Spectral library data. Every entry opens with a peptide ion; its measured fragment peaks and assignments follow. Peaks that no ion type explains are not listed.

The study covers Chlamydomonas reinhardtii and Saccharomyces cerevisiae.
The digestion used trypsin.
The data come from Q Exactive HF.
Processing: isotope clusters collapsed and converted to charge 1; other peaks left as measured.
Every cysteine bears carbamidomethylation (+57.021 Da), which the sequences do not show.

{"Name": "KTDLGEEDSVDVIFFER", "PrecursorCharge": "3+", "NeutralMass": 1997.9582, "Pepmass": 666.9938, "moz": [171.113, 175.119, 185.165, 187.107, 201.124, 213.160, 215.103, 226.118, 229.120, 233.166, 261.159, 287.138, 304.165, 451.230, 458.258, 598.297, 644.326, 711.383, 773.365, 810.459, 888.393, 925.477, 957.419, 975.421, 1074.489, 1189.520, 1288.578], "int": [5, 29, 6, 16, 12, 6, 8, 4, 4, 7, 6, 5, 6, 29, 4, 100, 8, 66, 7, 18, 16, 64, 23, 30, 5, 35, 15], "ion": ["int. LG", "y1", "int. VI-28", "int. SV", "int. DL-28", "int. VI", "int. VD", "y3(2+)", "int. DL", "int. IF-28", "int. IF", "y2-17", "y2", "y3", "b4", "y4", "b6", "y5", "b7", "y6", "b8", "y7", "b9-18", "b9", "b10", "b11", "b12"]}
Certainty: 0.99

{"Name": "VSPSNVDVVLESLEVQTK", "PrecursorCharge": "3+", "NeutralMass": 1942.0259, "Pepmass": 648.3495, "moz": [147.113, 157.097, 159.113, 173.128, 185.093, 185.165, 187.108, 201.124, 213.161, 215.139, 228.135, 243.134, 248.161, 299.135, 312.157, 330.165, 358.208, 359.191, 376.218, 398.203, 475.288, 513.231, 567.281, 584.303, 586.320, 604.330, 612.298, 699.330, 717.415, 780.385, 781.377, 798.403, 804.446, 880.449, 897.462, 915.483, 933.491, 1046.574, 1145.644], "int": [21, 16, 20, 25, 8, 17, 25, 24, 9, 22, 9, 30, 18, 17, 19, 18, 15, 22, 28, 22, 56, 59, 9, 16, 14, 66, 41, 21, 37, 9, 15, 52, 100, 8, 30, 13, 73, 56, 10], "ion": ["y1", "int. SP-28", "a2", "int. SL-28", "int. SP", "int. VL-28", "b2", "int. SL", "int. VL", "int. LE-28", "int. VQ", "int. LE", "y2", "int. PSN", "int. LES-18", "int. LES", "y3-18", "y3-17", "y3", "int. PSNV", "y4", "int. PSNVD", "b6-17", "b6", "y5-18", "y5", "int. PSNVDV", "b7", "y6", "b8-18", "b8-17", "b8", "y7", "b9-17", "b9", "y8-18", "y8", "y9", "y10"]}
Certainty: 0.99